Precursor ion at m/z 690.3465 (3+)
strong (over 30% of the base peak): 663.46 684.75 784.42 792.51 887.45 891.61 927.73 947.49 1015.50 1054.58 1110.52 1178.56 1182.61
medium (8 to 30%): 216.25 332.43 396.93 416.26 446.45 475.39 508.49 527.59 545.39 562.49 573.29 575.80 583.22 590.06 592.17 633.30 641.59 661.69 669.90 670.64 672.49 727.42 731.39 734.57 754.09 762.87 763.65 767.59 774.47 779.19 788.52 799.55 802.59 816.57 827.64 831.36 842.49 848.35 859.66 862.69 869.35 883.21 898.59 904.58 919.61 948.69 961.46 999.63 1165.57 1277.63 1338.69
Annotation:
y4: 475.39
y5: 562.49
y6: 663.46
y6++: 332.43
y7: 792.51
y7++: 396.93
y8: 891.61
y8++: 446.45
y9: 1054.58
y10: 1182.61
y10++: 592.17
y11++: 641.59
y12: 1338.69
y12++: 669.90
y13++: 762.87
y14++: 827.64
y16++: 927.73
b2: 216.25
b4: 416.26
b6: 731.39
b7: 788.52
b8: 887.45
b9: 1015.50
b9++: 508.49
b10: 1178.56
b10++: 590.06
b11: 1277.63
y7-H2O: 774.47
b5 or y5-NH3: 545.39
y17+++ or y12-NH3++: 661.69
p-H2O+++: 684.75
Sequence: SKAEEWGVQYVETSAKTR - 99%
Chemical formula: C90H141N25O31; Theoretical neutral mass: 2068.0225 Da; Mass error: -2.3 ppm; Explained intensity: 63%; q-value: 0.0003; Protein: small monomeric GTPase (RALB, A0A6J0UKR8); Species: Pogona vitticeps; Order not fixed by the main ion series: S1-K2, A3-E4, A15-R18

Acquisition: Sample organism: Pogona vitticeps. Peptides were produced with trypsin as the protease. The instrument used was Orbitrap Fusion Lumos. The fragment scans are low resolution (about ±0.5 m/z).